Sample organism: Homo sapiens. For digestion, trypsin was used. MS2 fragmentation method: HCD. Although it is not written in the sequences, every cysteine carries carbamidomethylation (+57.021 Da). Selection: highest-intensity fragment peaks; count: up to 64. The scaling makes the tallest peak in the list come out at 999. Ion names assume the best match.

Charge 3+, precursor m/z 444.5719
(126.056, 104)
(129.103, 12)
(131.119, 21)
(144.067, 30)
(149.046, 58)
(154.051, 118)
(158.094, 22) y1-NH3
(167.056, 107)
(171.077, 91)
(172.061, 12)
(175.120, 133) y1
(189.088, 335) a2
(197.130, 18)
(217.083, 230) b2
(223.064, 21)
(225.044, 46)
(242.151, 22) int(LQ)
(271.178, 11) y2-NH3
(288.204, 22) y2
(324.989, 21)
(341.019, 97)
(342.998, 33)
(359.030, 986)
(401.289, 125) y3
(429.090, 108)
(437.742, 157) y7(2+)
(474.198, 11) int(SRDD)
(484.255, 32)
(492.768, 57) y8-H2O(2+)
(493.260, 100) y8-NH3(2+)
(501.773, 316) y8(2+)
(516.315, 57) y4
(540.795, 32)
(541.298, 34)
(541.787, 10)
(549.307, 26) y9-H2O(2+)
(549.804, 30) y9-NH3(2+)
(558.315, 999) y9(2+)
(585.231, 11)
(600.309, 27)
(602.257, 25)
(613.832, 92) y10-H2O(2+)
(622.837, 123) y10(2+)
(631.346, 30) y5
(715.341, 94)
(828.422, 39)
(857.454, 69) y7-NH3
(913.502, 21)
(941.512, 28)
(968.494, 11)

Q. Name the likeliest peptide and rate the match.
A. SELQSRDDLLR
Match probability: 99%

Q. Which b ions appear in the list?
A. b2.

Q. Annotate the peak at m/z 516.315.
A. Peak m/z 516.315 -> y4: the last 4 residues (DLLR), charge 1+.